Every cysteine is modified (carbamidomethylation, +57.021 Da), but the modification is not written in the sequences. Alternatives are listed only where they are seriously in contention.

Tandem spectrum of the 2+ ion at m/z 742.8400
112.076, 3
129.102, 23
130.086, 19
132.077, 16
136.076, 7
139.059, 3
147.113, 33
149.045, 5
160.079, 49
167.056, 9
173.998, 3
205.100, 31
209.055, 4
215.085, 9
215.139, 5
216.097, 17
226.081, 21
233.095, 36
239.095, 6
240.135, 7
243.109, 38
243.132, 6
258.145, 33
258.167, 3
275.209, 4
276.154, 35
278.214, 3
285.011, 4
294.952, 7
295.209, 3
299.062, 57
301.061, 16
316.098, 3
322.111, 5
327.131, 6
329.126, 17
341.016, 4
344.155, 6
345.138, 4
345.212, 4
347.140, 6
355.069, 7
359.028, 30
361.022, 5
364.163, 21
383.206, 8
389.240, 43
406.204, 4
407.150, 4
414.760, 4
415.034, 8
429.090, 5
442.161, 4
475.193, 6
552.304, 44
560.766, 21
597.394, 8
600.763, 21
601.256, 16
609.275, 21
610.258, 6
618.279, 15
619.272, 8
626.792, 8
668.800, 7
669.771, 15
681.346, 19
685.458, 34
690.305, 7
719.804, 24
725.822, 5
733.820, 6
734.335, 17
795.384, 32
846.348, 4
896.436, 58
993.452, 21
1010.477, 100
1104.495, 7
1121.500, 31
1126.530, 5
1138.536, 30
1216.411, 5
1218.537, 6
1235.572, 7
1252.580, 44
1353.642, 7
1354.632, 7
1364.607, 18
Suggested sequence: MTNQNTNEYLEK 0.99
Mods: none; Formula: C61H97N17O24S; Mass error: +2.8 ppm; Protein match: Histone deacetylase 1 (HDAC1, Q13547); Protein's organism: Homo sapiens; Measured neutral mass: 1483.665 Da; Order not shown by the fragments: M1-T2
Peak assignments: 1010.477 = y8, 896.436 = y7, 552.304 = y4, 1252.580 = y10, 389.240 = y3, 243.109 = NQ internal, 233.095 = b2, 276.154 = y2, 147.113 = y1, 258.145 = y2-H2O, 795.384 = y6, 1121.500 = y9-NH3, 205.100 = a2, 1138.536 = y9, 129.102 = y1-H2O, 560.766 = y9-H2O²⁺, 993.452 = y8-NH3, 130.086 = y1-NH3, 681.346 = y5, 329.126 = b3-H2O, 216.097 = TN internal, 618.279 = y10-NH3²⁺, 215.085 = b2-H2O, 626.792 = y10²⁺, 136.076 = immonium Y, 668.800 = y11-NH3²⁺, 475.193 = b4, 344.155 = TNQ internal, 243.132 = LE internal, 347.140 = b3, 327.131 = TNE-H2O internal, 215.139 = LE-CO internal, 345.138 = TNE internal

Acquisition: The sample was prepared from Homo sapiens. MS/MS fragmentation: HCD.